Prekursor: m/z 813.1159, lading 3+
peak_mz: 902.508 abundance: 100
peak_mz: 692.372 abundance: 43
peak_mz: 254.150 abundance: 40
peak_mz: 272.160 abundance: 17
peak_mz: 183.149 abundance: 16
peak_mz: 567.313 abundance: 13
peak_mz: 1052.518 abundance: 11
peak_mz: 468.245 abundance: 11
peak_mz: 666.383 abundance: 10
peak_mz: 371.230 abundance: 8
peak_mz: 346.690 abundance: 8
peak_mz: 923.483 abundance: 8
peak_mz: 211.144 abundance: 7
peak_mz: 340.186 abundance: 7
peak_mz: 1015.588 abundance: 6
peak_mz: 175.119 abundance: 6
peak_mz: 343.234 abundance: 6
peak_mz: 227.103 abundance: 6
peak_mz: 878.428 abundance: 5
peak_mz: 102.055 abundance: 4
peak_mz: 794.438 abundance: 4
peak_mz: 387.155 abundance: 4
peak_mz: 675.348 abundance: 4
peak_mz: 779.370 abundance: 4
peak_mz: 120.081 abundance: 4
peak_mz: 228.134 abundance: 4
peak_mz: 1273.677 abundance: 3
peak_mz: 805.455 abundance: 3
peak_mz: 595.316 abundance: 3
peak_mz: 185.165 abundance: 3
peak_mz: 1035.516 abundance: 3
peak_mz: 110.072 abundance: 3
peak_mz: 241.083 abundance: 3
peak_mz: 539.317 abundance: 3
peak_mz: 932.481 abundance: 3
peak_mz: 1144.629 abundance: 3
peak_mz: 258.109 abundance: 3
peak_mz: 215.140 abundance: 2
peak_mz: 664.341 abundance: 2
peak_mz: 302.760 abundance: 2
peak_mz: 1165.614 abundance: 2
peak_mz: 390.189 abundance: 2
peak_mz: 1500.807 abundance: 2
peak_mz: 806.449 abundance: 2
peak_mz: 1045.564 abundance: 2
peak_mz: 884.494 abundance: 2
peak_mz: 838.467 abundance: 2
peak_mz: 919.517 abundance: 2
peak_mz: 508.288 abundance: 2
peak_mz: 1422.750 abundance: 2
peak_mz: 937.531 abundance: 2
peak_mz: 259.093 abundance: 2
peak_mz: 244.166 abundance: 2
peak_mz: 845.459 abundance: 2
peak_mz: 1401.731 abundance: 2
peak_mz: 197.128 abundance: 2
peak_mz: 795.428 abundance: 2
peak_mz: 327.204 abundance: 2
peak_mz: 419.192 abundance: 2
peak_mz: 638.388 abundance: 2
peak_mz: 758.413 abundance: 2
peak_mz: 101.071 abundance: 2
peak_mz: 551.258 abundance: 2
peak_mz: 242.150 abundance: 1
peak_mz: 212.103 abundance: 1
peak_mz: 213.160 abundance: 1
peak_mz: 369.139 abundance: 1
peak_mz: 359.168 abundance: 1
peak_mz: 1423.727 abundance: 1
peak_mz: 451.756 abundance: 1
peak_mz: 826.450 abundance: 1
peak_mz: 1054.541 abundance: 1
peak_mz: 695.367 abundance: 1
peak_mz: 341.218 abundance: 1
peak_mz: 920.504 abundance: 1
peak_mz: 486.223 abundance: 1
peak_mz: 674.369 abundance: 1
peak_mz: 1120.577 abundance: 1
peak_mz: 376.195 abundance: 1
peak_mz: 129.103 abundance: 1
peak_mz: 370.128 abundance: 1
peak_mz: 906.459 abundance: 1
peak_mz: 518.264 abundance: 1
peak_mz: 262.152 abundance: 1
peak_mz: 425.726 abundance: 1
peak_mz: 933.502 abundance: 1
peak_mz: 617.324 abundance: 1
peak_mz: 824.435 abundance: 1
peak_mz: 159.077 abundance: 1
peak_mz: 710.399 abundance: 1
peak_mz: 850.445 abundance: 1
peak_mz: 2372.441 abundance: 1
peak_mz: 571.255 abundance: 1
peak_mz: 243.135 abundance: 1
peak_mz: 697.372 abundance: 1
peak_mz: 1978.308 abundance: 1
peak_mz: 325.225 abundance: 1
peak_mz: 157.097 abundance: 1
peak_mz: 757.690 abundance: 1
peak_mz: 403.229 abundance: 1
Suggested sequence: GTIVPELQVVQEEIPIPSSFVR
P(correct): 99%
Next best: none close
Modified residues: none
Formula: C111H181N27O34
Monoisotopic mass: 2436.3264 Da
Mass error: -0.2 ppm
Bonds covered: 16 of 21
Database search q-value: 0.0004
Neutral mass: 2436.326 Da
Assignments: 101.071 (Q immonium); 102.055 (E immonium); 120.081 (F immonium); 159.077 (b2); 175.119 (y1); 183.149 (internal IP-CO); 185.165 (internal IV-CO); 197.128 (internal VP); 211.144 (internal IP); 213.160 (internal IV); 215.140 (internal TI); 227.103 (internal PE); 228.134 (internal QV); 241.083 (internal EE-H2O); 242.150 (internal LQ); 243.135 (internal EL); 244.166 (a3); 254.150 (b3-H2O); 258.109 (internal QE); 259.093 (internal EE); 272.160 (b3); 327.204 (internal QVV); 340.186 (internal PEL); 341.218 (internal LQV); 343.234 (a4); 346.690 (y6(2+)); 371.230 (b4); 403.229 (y7(2+)); 419.192 (internal PSSF); 451.756 (y8(2+)); 468.245 (internal PELQ); 508.288 (y4); 518.264 (internal PSSFV); 567.313 (internal PELQV); 595.316 (y5); 666.383 (internal PELQVV); 674.369 (y6-H2O); 675.348 (y6-NH3); 692.372 (y6); 710.399 (b7); 805.455 (y7); 838.467 (b8); 884.494 (y8-H2O); 902.508 (y8); 919.517 (b9-H2O); 920.504 (b9-NH3); 937.531 (b9); 1015.588 (y9); 1144.629 (y10); 1273.677 (y11); 1401.731 (y12); 1422.750 (b13); 1500.807 (y13)

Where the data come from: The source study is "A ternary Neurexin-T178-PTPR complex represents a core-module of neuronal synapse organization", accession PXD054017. Species listed for the study: Mus musculus and Rattus norvegicus. The peptides come from proteins digested with trypsin.